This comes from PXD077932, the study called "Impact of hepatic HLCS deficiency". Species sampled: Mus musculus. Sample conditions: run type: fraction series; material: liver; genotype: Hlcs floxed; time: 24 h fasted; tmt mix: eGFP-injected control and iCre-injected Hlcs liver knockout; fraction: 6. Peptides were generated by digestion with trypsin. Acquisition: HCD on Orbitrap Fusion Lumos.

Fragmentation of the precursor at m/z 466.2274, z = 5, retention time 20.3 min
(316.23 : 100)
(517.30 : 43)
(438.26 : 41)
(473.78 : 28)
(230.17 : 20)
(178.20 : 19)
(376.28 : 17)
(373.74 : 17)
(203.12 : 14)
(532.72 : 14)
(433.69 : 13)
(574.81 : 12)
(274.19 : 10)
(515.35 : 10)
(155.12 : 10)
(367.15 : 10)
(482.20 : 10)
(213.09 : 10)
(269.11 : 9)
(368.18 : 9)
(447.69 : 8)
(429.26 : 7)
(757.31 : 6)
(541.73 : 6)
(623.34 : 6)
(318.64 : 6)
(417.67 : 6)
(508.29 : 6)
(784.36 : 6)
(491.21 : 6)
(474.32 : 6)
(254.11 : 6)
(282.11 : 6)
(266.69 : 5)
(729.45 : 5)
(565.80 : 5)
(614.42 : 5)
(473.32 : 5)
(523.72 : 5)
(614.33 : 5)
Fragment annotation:
y(1) +K(tmt) 376.28
y(2)++ +R 266.69
y(3)++ +V 316.23
y(4)++ +D 373.74
y(5)++ +E 438.26
y(6)++ +A 473.78
y(7)++ +S 517.30
y(8)++ +D 574.81
y(9)++ +P 623.34
b(3) +VMH 368.18
b(6) +TQC(cam) 757.31
b(7)++ +H 447.69
b(8)++ +S 491.21
b(9)++ +T 541.73
y(2)-NH3 515.35
y(3)-NH3 614.42
y(4)-NH3 729.45
y(5)-H2O++ 429.26
y(7)-H2O++ 508.29
y(8)-H2O++ 565.80
y(9)-H2O++ 614.33
b(8)-H2O++ 482.20
b(9)-H2O++ 532.72
a(2) 203.12
internal PD 213.09
internal MH 269.11
cleaved tag 230.17
Rank 1: VMHTQC(cam)HSTPDSAEDVRK(tmt) [99%]
Mods: carbamidomethylation on C6 and a TMT 6/10/11-plex tag on K18
Calculated monoisotopic mass: 2326.0997 Da
Precursor mass error: +0.4 ppm
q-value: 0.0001
From protein: Alpha-2-HS-glycoprotein (Ahsg, P29699)
Residues: 127-144
Neutral mass: 2326.101 Da